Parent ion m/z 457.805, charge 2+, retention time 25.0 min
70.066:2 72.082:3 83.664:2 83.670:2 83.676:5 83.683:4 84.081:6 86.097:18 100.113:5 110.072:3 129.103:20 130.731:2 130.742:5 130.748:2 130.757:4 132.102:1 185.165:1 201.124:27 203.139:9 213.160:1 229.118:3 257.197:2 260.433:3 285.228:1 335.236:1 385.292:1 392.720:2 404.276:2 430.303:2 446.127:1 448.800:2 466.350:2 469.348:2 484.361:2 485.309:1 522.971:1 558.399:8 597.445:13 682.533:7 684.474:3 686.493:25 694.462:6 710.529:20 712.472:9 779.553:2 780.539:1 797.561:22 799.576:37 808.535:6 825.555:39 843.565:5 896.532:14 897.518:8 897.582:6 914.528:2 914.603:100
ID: DIKKKVIA
Certainty: 0.99
Other candidates: none in contention
Calculated monoisotopic mass: 913.5961 Da | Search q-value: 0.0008 | Protein: F-box/LRR-repeat protein 5 (FBXL5, Q9UKA1) | Protein positions: 149-156 | Protein's organism: Homo sapiens
Annotated peaks: parent at 914.603, b7 at 825.555, y7 at 799.576, a2 at 201.124, y6 at 686.493, a7 at 797.561, imm L/I at 86.097, y2 at 203.139, b6 at 712.472, y5 at 558.399, b6-H2O at 694.462, b7-NH3 at 808.535, imm K-NH3 at 84.081, b2 at 229.118, a6 at 684.474, imm V at 72.082, internal-KKVI at 469.348, internal-KK at 257.197, parent-H2O++ at 448.800, y4 at 430.303, internal-KKKV at 484.361, b7-H2O++ at 404.276, internal-VI-CO at 185.165, internal-KKK at 385.292, internal-VI at 213.160, y6-NH3++ at 335.236, b4 at 485.309

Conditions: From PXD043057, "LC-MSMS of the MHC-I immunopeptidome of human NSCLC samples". This sample is of Homo sapiens origin. The sample: material: lung tumor tissue; clinical group: non-small cell lung carcinoma; extract: MHC class I immunoprecipitation (W6/32), eluted peptides. Note that the peptides were measured with no protease digestion. MS instrument: orbitrap.